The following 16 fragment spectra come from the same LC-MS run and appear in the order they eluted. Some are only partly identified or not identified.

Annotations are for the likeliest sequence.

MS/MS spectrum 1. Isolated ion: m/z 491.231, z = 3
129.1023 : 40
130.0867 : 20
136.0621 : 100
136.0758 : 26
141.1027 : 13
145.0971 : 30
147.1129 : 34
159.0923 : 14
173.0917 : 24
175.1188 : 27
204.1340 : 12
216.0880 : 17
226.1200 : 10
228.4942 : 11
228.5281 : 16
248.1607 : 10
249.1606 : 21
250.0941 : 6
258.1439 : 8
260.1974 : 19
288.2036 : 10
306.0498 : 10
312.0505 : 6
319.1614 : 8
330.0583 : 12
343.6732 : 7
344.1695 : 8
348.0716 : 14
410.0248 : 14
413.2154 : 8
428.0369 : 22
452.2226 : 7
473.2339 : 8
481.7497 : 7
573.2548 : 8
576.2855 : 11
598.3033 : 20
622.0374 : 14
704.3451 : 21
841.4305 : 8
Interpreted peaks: no assignments
Peptide: unidentified
Neutral mass: 1470.671 Da

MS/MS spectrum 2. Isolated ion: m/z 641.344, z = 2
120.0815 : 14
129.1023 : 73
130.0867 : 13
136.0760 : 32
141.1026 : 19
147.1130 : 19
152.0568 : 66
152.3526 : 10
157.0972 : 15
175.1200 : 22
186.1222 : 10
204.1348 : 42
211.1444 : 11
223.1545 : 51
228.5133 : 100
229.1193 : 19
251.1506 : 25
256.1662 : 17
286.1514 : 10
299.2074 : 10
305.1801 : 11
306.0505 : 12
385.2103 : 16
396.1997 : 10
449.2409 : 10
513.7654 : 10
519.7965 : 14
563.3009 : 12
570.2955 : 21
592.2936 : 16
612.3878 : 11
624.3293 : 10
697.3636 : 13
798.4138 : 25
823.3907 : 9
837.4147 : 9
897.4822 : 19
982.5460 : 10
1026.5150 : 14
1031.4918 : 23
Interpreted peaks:
y1 +K 147.1130
y5 697.3636
y6 +T 798.4138
y7 +V 897.4822
y7²⁺ 449.2409
y8 +E 1026.5150
y8²⁺ 513.7654
y9²⁺ +V 563.3009
b2 +GV 157.0972
b3 +V 256.1662
b4 +E 385.2103
y1-NH3 130.0867
a2 129.1023
Peptide: GVVEVTH[Carbamidomethyl]DLQK - 30%; GVVEVTHD[Carbamidomethyl]LQK - 20%
The fragments leave the site open.
Neutral mass: 1280.673 Da

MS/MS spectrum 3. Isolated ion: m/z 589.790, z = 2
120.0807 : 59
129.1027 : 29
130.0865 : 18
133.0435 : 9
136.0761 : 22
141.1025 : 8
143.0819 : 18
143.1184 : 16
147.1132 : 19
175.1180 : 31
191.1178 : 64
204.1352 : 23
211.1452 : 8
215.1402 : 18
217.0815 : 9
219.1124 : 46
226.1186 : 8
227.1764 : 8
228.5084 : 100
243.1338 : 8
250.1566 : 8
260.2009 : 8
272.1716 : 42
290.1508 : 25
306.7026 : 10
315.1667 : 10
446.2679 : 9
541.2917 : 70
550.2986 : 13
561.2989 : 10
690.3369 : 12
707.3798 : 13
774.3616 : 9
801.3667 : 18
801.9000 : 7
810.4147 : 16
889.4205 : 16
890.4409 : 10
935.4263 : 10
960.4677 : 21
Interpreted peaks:
y1 +K 147.1132
y3 +LE[Carbamidomethyl] 446.2679
y4 +D 561.2989
y5 +E 690.3369
y7 +AQ 889.4205
y8 +A 960.4677
b2 +AF 219.1124
b3 +A 290.1508
y1-H2O 129.1027
y1-NH3 130.0865
y2-H2O 315.1667
y6-NH3 801.3667
a2 191.1178
imm. F 120.0807
Peptide: AFAAQEDLE[Carbamidomethyl]K - 75%
Neutral mass: 1177.565 Da

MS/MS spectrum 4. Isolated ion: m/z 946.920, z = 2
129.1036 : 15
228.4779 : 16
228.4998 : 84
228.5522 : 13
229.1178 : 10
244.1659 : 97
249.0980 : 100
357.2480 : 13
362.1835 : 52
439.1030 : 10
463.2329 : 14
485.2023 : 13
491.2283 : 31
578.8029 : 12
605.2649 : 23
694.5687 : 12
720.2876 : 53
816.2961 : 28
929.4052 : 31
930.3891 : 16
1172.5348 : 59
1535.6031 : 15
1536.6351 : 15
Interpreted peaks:
y3 +PLK 357.2480
b11 1535.6031
y1-H2O 129.1036
Peptide: C[Carbamidomethyl]LDENYHKC[Carbamidomethyl]WEPLK via the M+1 peak - 45%; C[Carbamidomethyl]LDEN[Deamidated]YHKC[Carbamidomethyl]WEPLK - 15%
The extra dalton could be deamidation or an isotope peak.
Neutral mass: 1891.825 Da (M+1 peak)

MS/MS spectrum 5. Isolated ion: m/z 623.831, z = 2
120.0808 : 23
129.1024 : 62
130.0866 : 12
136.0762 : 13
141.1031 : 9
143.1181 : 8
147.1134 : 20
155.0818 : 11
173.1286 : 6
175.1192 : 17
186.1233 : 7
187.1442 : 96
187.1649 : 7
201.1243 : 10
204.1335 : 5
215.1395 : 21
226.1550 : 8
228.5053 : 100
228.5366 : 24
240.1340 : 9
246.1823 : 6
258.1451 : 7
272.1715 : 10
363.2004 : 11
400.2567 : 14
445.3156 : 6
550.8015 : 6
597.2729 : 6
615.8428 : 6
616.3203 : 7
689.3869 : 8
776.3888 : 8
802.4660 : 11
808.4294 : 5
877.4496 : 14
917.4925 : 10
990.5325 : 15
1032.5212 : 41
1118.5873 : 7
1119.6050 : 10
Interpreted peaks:
y1 +K 147.1134
y3 +K[Carbamidomethyl]L 445.3156
y5 +ED 689.3869
y6 +L 802.4660
y7 +D 917.4925
y8 +D 1032.5212
b2 +TI 215.1395
y1-H2O 129.1024
y1-NH3 130.0866
a2 187.1442
Peptide: TIDDLEDK[Carbamidomethyl]LK - 70%
Neutral mass: 1245.647 Da

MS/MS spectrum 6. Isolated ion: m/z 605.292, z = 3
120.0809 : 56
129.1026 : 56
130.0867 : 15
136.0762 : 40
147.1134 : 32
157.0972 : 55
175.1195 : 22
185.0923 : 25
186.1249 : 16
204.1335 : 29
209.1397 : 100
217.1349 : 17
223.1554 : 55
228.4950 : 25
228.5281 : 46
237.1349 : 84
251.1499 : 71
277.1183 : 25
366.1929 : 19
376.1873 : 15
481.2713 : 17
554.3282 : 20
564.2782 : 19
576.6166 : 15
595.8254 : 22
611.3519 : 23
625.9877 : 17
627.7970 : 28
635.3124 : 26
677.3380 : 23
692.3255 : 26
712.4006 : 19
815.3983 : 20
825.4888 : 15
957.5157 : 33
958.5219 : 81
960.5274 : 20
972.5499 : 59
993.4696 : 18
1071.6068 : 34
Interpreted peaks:
y1 +K 147.1134
y7 692.3255
y11²⁺ 627.7970
y12²⁺ +V 677.3380
y14²⁺ +FE 815.3983
b2 +SP 185.0923
y1-H2O 129.1026
y1-NH3 130.0867
a2 157.0972
int(FEV) 376.1873
imm. F 120.0809
imm. Y 136.0762
Peptide: SPFEVYVDK[Carbamidomethyl]SQGDASK - 25%; SPFEVYVD[Carbamidomethyl]KSQGDASK - 10%
The fragments leave the site open.
Neutral mass: 1812.854 Da

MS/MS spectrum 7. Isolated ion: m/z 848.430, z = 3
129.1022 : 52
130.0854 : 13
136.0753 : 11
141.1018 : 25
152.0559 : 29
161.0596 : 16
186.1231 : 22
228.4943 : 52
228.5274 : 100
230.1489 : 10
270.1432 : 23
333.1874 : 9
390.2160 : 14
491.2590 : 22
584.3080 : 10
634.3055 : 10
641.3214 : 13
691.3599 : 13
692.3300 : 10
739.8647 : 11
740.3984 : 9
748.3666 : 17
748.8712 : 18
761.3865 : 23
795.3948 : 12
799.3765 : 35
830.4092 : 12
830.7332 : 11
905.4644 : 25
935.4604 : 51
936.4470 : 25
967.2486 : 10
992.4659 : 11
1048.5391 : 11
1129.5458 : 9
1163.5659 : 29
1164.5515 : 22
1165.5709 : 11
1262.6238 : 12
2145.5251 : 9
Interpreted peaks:
y2 +WK 333.1874
y3 +G 390.2160
y4 +T 491.2590
y8 761.3865
y10 +SS 935.4604
y11 +I 1048.5391
y12 +D 1163.5659
y13 +V 1262.6238
b2 +KT 230.1489
b10²⁺ 584.3080
b11²⁺ +N 641.3214
b13²⁺ +VD 748.3666
y1-H2O 129.1022
y1-NH3 130.0854
y9-H2O 830.4092
b13-NH3²⁺ 739.8647
b13²⁺ iso1 748.8712
Peptide: KTPVK[Carbamidomethyl]EPNSENVDISSGGGVTGWK - 15%; [Carbamidomethyl]-KTPVKEPNSENVDISSGGGVTGWK - 5%; KTPVKEPNSE[Carbamidomethyl]NVDISSGGGVTGWK - 5%; KTPVKE[Carbamidomethyl]PNSENVDISSGGGVTGWK - 5%
The fragments leave the site open.
Neutral mass: 2542.268 Da

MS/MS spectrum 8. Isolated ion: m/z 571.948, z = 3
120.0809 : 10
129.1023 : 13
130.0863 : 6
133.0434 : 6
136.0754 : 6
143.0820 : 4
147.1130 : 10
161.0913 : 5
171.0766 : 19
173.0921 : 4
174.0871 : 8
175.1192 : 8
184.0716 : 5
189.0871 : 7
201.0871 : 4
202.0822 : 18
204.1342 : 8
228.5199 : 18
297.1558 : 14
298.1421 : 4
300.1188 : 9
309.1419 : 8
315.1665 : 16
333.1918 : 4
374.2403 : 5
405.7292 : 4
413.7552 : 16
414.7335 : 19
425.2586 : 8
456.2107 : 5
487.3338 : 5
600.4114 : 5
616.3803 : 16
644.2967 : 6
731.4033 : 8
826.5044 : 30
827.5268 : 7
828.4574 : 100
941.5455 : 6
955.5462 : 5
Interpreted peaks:
y1 +K 147.1130
y12²⁺ 644.2967
b2 +EA 201.0871
y1-H2O 129.1023
y1-NH3 130.0863
y6-NH3²⁺ 309.1419
a2 173.0921
Peptide: EALLSSAVDH[Carbamidomethyl]GSDEVK - 15%; EALLSSAVDHGSD[Carbamidomethyl]EVK - 10%; EALLSSAVD[Carbamidomethyl]HGSDEVK - 10%; EALLSSAVDHGSDE[Carbamidomethyl]VK - 5%
The fragments leave the site open.
Neutral mass: 1712.822 Da

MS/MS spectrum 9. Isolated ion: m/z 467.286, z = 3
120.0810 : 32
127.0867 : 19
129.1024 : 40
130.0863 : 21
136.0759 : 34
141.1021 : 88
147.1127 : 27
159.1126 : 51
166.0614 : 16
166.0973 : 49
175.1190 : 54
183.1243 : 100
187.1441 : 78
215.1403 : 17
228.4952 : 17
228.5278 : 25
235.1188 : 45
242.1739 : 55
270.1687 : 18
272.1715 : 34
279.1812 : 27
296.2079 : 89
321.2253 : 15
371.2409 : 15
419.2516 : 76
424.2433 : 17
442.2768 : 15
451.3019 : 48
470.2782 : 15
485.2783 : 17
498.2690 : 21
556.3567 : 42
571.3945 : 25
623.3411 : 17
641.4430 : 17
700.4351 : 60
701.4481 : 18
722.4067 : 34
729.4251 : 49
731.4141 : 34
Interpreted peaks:
y1 +K 147.1127
y7 731.4141
b3 +RTL 371.2409
b4 +K[Carbamidomethyl] 556.3567
y1-H2O 129.1024
y1-NH3 130.0863
b4-NH3²⁺ 270.1687
Peptide: RTLK[Carbamidomethyl]IPAMTIAK - 40%
Neutral mass: 1398.836 Da

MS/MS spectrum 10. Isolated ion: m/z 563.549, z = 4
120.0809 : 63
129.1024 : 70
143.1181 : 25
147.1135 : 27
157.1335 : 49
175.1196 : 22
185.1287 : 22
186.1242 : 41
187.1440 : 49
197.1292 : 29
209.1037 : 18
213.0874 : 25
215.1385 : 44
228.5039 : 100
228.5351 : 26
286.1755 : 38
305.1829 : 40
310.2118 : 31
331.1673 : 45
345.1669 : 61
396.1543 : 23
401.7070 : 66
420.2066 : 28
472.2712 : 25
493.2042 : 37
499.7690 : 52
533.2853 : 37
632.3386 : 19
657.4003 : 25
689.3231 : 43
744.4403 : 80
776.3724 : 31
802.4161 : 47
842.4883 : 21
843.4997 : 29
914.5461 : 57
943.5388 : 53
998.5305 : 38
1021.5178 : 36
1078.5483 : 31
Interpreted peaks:
y1 +K 147.1135
y9 1021.5178
y11²⁺ +GK[Carbamidomethyl] 632.3386
b2 +AH 209.1037
b5 +GPG 420.2066
b6 +L 533.2853
b9 +EGG 776.3724
y1-H2O 129.1024
b4-H2O 345.1669
imm. F 120.0809
Peptide: AHGPGLEGGLVGK[Carbamidomethyl]PAEFTIDTK - 20%; AHGPGLEGGLVGKPAE[Carbamidomethyl]FTIDTK - 15%
The fragments leave the site open.
Neutral mass: 2250.167 Da

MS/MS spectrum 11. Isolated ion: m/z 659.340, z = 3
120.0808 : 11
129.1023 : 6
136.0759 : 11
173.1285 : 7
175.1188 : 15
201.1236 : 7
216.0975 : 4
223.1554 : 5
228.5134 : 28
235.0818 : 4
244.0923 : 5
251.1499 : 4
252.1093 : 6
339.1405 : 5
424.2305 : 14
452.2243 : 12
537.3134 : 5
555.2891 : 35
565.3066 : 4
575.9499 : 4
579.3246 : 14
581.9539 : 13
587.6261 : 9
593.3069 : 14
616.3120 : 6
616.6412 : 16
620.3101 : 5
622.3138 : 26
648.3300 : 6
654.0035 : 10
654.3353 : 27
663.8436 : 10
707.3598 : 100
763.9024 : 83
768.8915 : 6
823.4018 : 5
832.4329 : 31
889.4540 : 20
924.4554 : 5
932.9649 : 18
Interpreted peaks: no assignments
Peptide: none found
Neutral mass: 1974.998 Da

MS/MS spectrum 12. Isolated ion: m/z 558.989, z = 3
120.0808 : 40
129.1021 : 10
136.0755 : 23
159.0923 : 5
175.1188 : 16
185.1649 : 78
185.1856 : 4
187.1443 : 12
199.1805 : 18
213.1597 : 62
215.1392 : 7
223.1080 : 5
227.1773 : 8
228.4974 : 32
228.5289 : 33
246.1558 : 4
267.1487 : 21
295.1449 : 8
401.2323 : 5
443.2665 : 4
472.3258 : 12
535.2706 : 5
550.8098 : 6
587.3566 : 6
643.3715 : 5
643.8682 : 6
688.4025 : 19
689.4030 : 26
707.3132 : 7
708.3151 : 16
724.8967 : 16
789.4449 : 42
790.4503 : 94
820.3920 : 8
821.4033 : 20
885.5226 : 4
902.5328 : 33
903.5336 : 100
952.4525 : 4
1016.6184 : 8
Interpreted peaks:
y1 +R 175.1188
y6²⁺ 401.2323
y9²⁺ +LAD 550.8098
y10²⁺ +K[Carbamidomethyl] 643.3715
y11²⁺ +Y 724.8967
b2 +LL 227.1773
a2 199.1805
imm. Y 136.0755
y10²⁺ iso1 643.8682
Peptide: LLYK[Carbamidomethyl]LADLIERDR - 40%
Neutral mass: 1673.945 Da

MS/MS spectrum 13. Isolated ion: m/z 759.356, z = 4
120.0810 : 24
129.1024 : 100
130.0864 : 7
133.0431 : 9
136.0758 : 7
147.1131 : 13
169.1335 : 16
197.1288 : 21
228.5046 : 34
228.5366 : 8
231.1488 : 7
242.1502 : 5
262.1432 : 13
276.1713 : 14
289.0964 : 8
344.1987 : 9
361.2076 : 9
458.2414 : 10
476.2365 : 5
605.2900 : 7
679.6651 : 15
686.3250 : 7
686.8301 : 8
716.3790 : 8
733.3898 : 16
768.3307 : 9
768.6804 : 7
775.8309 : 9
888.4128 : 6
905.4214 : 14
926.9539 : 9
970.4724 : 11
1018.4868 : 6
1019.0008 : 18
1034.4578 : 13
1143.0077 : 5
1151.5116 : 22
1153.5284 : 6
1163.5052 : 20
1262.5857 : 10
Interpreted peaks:
y1 +K 147.1131
y2 +D 262.1432
y3 +V 361.2076
y4 +D 476.2365
y8 905.4214
y9 +E 1034.4578
y10 +E 1163.5052
y11 +V 1262.5857
y13²⁺ +C[Carbamidomethyl]Q 775.8309
b2 +KF 276.1713
b6 733.3898
b12²⁺ 686.3250
b20²⁺ 1151.5116
y1-H2O 129.1024
y1-NH3 130.0864
b6-NH3 716.3790
b20-NH3²⁺ 1143.0077
int(FPV) 344.1987
int(PVFN) 458.2414
imm. F 120.0810
imm. C(cam) 133.0431
b12²⁺ iso1 686.8301
Peptide: KFPVFNPAT[Dehydrated]EEELC[Carbamidomethyl]QVEEGDKEDVDK - 55%; KFPVFNPATE[Dehydrated]EELC[Carbamidomethyl]QVEEGDKEDVDK - 10%; KFPVFNPATEE[Dehydrated]ELC[Carbamidomethyl]QVEEGDKEDVDK - 10%; KFPVFNPATEEE[Dehydrated]LC[Carbamidomethyl]QVEEGDKEDVDK - 10%
The fragments leave the site open.
Neutral mass: 3033.395 Da

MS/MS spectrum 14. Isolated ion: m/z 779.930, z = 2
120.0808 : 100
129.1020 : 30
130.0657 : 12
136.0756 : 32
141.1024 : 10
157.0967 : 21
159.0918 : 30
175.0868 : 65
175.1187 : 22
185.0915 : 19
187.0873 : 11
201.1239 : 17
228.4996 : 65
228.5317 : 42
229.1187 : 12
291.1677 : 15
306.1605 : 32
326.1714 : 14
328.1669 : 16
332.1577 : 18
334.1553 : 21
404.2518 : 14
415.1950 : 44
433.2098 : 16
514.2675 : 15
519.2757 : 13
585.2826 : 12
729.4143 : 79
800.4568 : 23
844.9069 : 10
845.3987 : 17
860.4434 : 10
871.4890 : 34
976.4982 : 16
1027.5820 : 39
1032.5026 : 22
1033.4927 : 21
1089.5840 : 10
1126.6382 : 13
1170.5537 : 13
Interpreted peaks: no assignments
Peptide: unassigned
Neutral mass: 1557.845 Da

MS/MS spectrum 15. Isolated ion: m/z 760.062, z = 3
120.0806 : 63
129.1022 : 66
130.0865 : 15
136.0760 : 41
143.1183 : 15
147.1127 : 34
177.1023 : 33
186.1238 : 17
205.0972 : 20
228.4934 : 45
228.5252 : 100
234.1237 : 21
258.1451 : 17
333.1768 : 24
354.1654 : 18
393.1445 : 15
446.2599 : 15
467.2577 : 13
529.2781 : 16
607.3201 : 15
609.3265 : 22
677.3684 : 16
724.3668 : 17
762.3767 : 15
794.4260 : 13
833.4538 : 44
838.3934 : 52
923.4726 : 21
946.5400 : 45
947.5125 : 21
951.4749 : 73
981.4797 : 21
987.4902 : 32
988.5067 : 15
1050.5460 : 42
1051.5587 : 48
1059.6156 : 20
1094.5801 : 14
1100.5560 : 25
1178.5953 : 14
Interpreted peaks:
y1 +K 147.1127
y3 +AD 333.1768
y4 +L 446.2599
y5 +Y 609.3265
y7 +ND 838.3934
y8 +L 951.4749
y9 +V 1050.5460
y10 +Q 1178.5953
b2 +GF 205.0972
b7 762.3767
b10 +PAG 987.4902
y1-H2O 129.1022
y1-NH3 130.0865
y6-NH3²⁺ 354.1654
a2 177.1023
a3 234.1237
int(PAGLQ) 467.2577
imm. F 120.0806
imm. Y 136.0760
y9 iso1 1051.5587
Peptide: GFGDLK[Carbamidomethyl]SPAGLQVLNDYLADK - 50%; GFGD[Carbamidomethyl]LKSPAGLQVLNDYLADK - 20%
The fragments leave the site open.
Neutral mass: 2277.164 Da

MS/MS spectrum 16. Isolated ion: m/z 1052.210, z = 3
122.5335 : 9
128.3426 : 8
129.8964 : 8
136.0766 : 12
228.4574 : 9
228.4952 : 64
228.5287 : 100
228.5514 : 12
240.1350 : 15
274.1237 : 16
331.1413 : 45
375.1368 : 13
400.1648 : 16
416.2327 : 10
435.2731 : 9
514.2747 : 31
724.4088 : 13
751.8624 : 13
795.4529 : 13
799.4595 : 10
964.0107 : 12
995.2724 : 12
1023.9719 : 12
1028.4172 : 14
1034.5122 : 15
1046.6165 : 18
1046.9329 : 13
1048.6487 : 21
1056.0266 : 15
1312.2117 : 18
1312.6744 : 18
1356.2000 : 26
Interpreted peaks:
y5 514.2747
y7 +PI 724.4088
y8 +A 795.4529
y19²⁺ 1056.0266
y24²⁺ 1312.6744
y25²⁺ +S 1356.2000
b2 +IC[Carbamidomethyl] 274.1237
b3 +G 331.1413
imm. Y 136.0766
Peptide: IC[Carbamidomethyl]GLSPTTTLAIYFEVVNQHN[Deamidated]APIPQGGR - 45%; IC[Carbamidomethyl]GLSPTTTLAIYFEVVN[Deamidated]QHNAPIPQGGR - 30%; IC[Carbamidomethyl]GLSPTTTLAIYFEVVNQ[Deamidated]HNAPIPQGGR - 10%
The fragments leave the site open.
Neutral mass: 3153.608 Da

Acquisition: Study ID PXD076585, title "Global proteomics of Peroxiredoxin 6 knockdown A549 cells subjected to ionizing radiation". Taxon: Homo sapiens. The sample: strain: A549; material: cells. The digest was prepared with trypsin. Instrument: Orbitrap Exploris 480; fragmentation: HCD.